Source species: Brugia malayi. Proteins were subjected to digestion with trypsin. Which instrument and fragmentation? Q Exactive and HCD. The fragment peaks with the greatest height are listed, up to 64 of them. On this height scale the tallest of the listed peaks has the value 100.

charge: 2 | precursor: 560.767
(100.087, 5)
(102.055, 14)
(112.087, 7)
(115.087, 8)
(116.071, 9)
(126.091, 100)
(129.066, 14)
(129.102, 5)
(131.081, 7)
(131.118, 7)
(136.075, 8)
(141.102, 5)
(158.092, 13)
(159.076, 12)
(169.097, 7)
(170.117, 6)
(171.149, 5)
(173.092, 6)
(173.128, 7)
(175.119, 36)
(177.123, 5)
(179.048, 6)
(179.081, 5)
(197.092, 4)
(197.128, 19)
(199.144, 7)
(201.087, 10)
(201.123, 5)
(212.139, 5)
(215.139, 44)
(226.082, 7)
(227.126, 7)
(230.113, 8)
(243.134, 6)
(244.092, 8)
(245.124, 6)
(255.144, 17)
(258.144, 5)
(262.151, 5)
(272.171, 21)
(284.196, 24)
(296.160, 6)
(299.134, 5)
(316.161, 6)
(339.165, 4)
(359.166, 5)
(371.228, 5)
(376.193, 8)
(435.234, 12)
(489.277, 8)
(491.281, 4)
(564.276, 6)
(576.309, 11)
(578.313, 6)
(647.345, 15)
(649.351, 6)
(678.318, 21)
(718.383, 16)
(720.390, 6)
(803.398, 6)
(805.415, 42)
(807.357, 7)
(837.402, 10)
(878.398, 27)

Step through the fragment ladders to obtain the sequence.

A neutral mass of 1119.519 Da follows from the precursor at m/z 560.767 with charge 2+.

For the y series, read from the C-terminus and start from water plus a proton (19.018):
y1 175.119: +156.101 = R
y2 272.171: +97.052 = P
y3 435.234: +163.063 = Y
y4 564.276: +129.042 = E
y5 678.318: +114.042 = N
y6 807.357: +129.039 = E
y7 878.398: +71.041 = A
Step from the final y ion to the whole peptide (MH+): 242.13 = perhaps E + L/I, or K + N (order unknown)

So far the sequence reads [242.13 Da]AENEYPR, with masses in place of the unread parts.

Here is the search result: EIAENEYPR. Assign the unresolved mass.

242.13 = EI (calculated 242.127)
Total: 1119.520 Da calculated, 1119.519 Da from the precursor.

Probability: 0.99
Ions assigned: 215.139 -> a(2); 175.119 -> y(1); 878.398 -> y(7); 272.171 -> y(2); 678.318 -> y(5); 255.144 -> y(2)-NH3; 102.055 -> a(1); 158.092 -> y(1)-NH3; 435.234 -> y(3); 136.075 -> imm. Y; 807.357 -> y(6); 112.087 -> imm. R-NH3; 564.276 -> y(4); 243.134 -> b(2); 296.160 -> b(3)-H2O